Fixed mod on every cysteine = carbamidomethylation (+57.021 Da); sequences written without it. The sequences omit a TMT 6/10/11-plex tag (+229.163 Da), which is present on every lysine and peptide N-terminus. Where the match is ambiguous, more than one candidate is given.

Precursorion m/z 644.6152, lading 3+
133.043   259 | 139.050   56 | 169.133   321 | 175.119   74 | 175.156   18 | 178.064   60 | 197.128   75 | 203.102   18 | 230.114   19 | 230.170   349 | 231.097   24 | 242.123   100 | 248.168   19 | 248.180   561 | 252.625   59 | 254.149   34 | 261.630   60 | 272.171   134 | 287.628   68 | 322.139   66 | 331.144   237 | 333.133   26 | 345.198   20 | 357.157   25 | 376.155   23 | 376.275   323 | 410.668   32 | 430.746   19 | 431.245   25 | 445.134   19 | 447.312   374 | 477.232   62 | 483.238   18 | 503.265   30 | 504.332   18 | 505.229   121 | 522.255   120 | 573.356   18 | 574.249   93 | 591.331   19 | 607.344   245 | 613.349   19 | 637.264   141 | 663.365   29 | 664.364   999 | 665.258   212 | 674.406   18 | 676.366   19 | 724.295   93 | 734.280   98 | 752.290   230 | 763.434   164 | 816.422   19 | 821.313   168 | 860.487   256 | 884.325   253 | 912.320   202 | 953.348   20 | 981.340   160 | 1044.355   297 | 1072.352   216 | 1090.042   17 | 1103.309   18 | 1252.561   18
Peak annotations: 376.28 -> y1 +K | 447.31 -> y2 +A | 607.34 -> y3 +C | 664.36 -> y4 +G | 763.43 -> y5 +V | 860.49 -> y6 +P | 430.75 -> y6^2 | 345.20 -> b1 +S(fo) | 505.23 -> b2 +C | 665.26 -> b3 +C | 752.29 -> b4 +S | 912.32 -> b5 +C | 1072.35 -> b6 +C | 734.28 -> b4-18 | 477.23 -> a2 | 637.26 -> a3 | 724.30 -> a4 | 884.33 -> a5 | 1044.36 -> a6 | 169.13 -> internal PV-28 | 197.13 -> internal PV | 254.15 -> internal PVG | 357.16 -> internal CPV | 133.04 -> imm C(cam) | 230.17 -> intact tag
Hits:
* S(fo)CCSCCPVGCAK: 90%
PTMs: formylation on S1 | Formula: C69[13C]8H128N20[15N]2O25S5 | Calculated mass: 1930.8234 Da | Error: +0.2 ppm | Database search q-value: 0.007

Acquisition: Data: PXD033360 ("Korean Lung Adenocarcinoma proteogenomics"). The sample originates from Homo sapiens. Recorded for this sample: material: lung tissue; clinical group: never-smoker lung adenocarcinoma without EGFR or ALK alteration; extract: tryptic peptides, high-pH reversed-phase fraction, global proteome; fraction: 20. Digestion was done with trypsin. Instrument = Q Exactive; fragmentation = HCD.